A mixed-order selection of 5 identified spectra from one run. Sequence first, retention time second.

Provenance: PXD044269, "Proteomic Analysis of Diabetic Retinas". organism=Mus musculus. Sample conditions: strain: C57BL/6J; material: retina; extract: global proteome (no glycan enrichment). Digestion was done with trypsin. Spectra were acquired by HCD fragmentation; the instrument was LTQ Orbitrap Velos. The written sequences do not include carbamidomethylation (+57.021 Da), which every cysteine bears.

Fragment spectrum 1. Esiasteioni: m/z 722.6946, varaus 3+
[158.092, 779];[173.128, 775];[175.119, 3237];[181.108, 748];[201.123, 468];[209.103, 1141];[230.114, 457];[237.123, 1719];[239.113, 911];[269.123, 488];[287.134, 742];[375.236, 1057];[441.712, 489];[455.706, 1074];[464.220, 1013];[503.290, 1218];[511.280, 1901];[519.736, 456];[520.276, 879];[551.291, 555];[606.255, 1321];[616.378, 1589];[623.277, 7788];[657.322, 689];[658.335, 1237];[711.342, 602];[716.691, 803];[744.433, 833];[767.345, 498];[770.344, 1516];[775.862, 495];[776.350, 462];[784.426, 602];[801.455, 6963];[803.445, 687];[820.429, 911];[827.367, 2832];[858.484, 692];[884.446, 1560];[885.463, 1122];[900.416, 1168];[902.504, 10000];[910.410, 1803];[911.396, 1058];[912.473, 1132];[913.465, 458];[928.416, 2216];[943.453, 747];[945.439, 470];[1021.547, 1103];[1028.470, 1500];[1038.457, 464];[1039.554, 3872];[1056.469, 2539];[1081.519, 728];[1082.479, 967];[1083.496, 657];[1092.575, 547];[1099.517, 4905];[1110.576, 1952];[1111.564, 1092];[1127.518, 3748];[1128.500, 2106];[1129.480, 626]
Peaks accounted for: 158.09 is y1-NH3, 173.13 is SI-CO internal, 175.12 is y1, 181.11 is AH-CO internal, 201.12 is SI internal, 209.10 is AH internal, 230.11 is TQ internal, 239.11 is HT internal, 269.12 is GTQ-H2O internal, 287.13 is GTQ internal, 375.24 is y3, 455.71 is b8-H2O^2, 503.29 is y4, 511.28 is y9-H2O^2, 519.74 is b9-H2O^2, 606.26 is b5-NH3, 616.38 is y5, 623.28 is b5, 716.69 is precursor-H2O^3, 744.43 is y6, 767.35 is b14-NH3^2, 770.34 is b6, 775.86 is b14^2, 784.43 is y7-NH3, 801.46 is y7, 827.37 is b7, 885.46 is y8-NH3, 900.42 is a8, 902.50 is y8, 910.41 is b8-H2O, 911.40 is b8-NH3, 928.42 is b8, 1021.55 is y9-H2O, 1028.47 is a9, 1038.46 is b9-H2O, 1039.55 is y9, 1056.47 is b9, 1092.58 is y10-H2O, 1099.52 is a10, 1127.52 is b10
Sequence: RTYSDFGTQAHTGQLQSIR (very high)
RT (min): 25.1

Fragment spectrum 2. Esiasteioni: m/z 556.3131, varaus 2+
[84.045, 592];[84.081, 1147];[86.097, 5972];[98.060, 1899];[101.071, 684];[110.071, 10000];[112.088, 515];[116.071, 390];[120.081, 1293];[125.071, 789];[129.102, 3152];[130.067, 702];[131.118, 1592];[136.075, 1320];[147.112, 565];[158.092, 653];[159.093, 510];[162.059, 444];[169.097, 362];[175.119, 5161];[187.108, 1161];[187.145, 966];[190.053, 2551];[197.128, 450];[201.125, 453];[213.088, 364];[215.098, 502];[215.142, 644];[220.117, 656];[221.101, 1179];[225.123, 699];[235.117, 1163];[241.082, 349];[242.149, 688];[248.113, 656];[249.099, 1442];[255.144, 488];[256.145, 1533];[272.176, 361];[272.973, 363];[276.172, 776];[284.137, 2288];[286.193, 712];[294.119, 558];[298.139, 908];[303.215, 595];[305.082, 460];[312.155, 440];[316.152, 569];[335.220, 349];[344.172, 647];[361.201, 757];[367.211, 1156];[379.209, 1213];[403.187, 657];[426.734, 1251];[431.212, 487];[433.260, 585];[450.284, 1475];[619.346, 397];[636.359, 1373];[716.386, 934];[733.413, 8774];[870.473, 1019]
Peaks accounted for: 84.05 is imm Q-NH3, 84.08 is imm K-NH3, 86.10 is imm L/I, 101.07 is imm Q, 110.07 is imm H, 112.09 is imm R-NH3, 120.08 is imm F, 158.09 is y1-NH3, 159.09 is imm W, 175.12 is y1, 225.12 is b2-NH3, 235.12 is HP internal, 242.15 is b2, 256.15 is PW-CO internal, 276.17 is FK internal, 284.14 is PW internal, 303.22 is y2, 361.20 is b3-H2O, 367.21 is y5^2, 379.21 is b3, 433.26 is y3-NH3, 450.28 is y3, 636.36 is y4, 716.39 is y5-NH3, 733.41 is y5, 870.47 is y6
Sequence: IQHPWFKR (very high)
RT (min): 27.4

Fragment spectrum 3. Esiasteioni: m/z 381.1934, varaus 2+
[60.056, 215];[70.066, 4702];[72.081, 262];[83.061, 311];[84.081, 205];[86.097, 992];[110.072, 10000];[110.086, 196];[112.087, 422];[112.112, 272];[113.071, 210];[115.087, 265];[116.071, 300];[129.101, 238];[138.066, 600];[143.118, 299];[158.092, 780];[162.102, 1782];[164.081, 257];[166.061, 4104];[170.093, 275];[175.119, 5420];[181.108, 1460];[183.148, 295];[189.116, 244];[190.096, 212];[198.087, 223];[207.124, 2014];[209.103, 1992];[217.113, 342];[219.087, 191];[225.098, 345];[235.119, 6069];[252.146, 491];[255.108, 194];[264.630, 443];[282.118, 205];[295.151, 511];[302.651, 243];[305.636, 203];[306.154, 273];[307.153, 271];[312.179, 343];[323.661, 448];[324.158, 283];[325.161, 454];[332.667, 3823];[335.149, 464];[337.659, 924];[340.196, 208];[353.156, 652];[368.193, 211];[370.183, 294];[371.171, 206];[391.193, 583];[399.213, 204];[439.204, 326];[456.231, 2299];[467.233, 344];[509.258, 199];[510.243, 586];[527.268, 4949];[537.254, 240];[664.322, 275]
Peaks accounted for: 70.07 is imm P, 110.07 is imm H, 112.09 is imm R-NH3, 158.09 is y1-NH3, 175.12 is y1, 181.11 is HA-CO internal, 207.12 is a2, 209.10 is HA internal, 225.10 is SH internal, 235.12 is b2, 282.12 is GSH internal, 295.15 is y2-NH3, 306.15 is b3, 312.18 is y2, 323.66 is y6-H2O^2, 332.67 is y6^2, 353.16 is HAGS internal, 399.21 is y3, 439.20 is y4-NH3, 456.23 is y4, 509.26 is y5-H2O, 510.24 is y5-NH3, 527.27 is y5, 664.32 is y6
Sequence: PHAGSHR (very high)
RT (min): 12.5

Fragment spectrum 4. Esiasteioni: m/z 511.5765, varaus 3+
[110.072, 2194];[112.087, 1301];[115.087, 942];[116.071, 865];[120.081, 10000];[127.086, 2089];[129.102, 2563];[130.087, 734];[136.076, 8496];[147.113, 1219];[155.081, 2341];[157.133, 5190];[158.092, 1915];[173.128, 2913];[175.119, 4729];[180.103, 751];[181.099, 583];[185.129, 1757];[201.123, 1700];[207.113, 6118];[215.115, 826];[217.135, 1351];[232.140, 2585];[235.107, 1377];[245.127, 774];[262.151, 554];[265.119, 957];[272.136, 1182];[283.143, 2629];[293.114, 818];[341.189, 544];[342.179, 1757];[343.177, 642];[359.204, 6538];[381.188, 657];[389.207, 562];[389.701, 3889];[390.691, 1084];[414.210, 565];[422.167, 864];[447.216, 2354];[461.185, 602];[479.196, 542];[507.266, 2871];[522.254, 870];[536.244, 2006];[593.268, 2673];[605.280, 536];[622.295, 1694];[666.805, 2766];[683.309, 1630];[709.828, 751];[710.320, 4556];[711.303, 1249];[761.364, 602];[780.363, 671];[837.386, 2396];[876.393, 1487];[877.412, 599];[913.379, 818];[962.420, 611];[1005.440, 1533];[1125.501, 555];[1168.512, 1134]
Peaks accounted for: 112.09 is imm R-NH3, 120.08 is imm F, 136.08 is imm Y, 158.09 is y1-NH3, 173.13 is a2, 175.12 is y1, 201.12 is b2, 207.11 is SF-CO internal, 215.12 is y2-NH3, 232.14 is y2, 235.11 is SF internal, 265.12 is YE-CO internal, 272.14 is DR internal, 293.11 is YE internal, 343.18 is y3-NH3, 381.19 is y6-NH3^2, 389.70 is y6^2, 447.22 is y7^2, 507.27 is y4, 593.27 is y9^2, 622.30 is y5, 666.81 is y10^2, 710.32 is y11^2, 761.36 is y6-NH3, 876.39 is y7-NH3, 1005.44 is y8-NH3, 1168.51 is y9-NH3
Sequence: ISFYEDRN[Deamidated]FQGR (high) or ISFYEDRNFQ[Deamidated]GR (very low)
Too few site-determining ions to place the modification firmly.
RT (min): 26.1

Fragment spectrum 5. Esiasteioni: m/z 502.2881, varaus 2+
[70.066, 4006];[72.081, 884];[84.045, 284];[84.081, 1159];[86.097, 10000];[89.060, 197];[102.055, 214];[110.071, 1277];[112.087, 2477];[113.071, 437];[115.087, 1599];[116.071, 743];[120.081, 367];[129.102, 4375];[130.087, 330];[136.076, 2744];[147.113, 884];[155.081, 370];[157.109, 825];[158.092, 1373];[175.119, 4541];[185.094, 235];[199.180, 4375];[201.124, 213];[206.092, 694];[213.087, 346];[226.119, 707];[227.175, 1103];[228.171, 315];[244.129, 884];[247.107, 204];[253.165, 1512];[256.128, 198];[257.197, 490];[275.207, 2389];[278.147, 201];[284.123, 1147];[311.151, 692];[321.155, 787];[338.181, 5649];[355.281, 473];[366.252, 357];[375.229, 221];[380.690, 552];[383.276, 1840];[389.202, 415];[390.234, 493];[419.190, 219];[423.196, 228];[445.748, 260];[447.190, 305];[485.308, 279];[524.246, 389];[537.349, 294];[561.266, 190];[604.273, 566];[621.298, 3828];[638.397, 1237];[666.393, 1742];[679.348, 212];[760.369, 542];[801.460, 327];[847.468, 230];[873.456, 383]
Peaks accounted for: 70.07 is imm P, 84.05 is imm E-H2O, 86.10 is imm L/I, 102.06 is imm E, 112.09 is imm R-NH3, 136.08 is imm Y, 155.08 is PG internal, 157.11 is y1-H2O, 158.09 is y1-NH3, 175.12 is y1, 199.18 is a2, 227.18 is b2, 284.12 is PGE internal, 311.15 is y5^2, 321.16 is y2-NH3, 338.18 is y2, 355.28 is a3, 366.25 is b3-NH3, 380.69 is y6-NH3^2, 383.28 is b3, 389.20 is y6^2, 445.75 is y7^2, 447.19 is PGEY internal, 524.25 is y4, 537.35 is b5, 604.27 is y5-NH3, 621.30 is y5, 638.40 is a6, 666.39 is b6, 760.37 is y6-NH3, 873.46 is y7-NH3
Sequence: LLRPGEYR (very high)
RT (min): 25.3